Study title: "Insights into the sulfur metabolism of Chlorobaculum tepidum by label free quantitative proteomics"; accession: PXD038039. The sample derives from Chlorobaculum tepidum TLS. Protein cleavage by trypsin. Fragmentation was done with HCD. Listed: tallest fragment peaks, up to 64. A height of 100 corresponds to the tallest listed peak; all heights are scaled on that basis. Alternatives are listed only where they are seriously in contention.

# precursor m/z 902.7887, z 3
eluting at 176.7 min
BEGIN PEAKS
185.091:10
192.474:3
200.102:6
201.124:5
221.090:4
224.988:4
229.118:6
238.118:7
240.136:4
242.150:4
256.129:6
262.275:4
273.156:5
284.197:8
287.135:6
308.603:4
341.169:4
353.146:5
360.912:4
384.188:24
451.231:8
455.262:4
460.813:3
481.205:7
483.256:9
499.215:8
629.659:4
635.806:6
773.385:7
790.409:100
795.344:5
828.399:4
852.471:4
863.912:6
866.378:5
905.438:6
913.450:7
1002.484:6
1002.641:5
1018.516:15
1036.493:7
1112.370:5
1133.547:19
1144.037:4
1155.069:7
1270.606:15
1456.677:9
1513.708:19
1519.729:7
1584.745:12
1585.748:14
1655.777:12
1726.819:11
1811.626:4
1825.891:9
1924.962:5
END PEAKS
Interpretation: GLLDPSAQVVAAAGWHDLDPLEFER
Match confidence: very high
Not ruled out: none close
Calculated monoisotopic mass: 2705.3449 Da
Precursor mass error: -0.2 ppm
Cleavages seen: 14 of 24
Neutral mass: 2705.344 Da
Order not fixed by the main ion series: G1-L3, D4-Q8, P20-E22, F23-R25
Assignments: y3 at 451.231; y6 at 790.409; y7 at 905.438; y8 at 1018.516; y9 at 1133.547; y10 at 1270.606; y10(2+) at 635.806; y11 at 1456.677; y12 at 1513.708; y13 at 1584.745; y14 at 1655.777; y14(2+) at 828.399; y15 at 1726.819; y15(2+) at 863.912; y16 at 1825.891; y16(2+) at 913.450; y17 at 1924.962; b3 at 284.197; y2-17 at 287.135; y6-17 at 773.385; int PS at 185.091; int AQ at 200.102; int LD-28 at 201.124; int LD at 229.118; int PSA-18 at 238.118; int VAA at 242.150; int PSA at 256.129; int PSAQ at 384.188; int HDLD at 481.205; int PSAQV at 483.256; y13 iso1 at 1585.748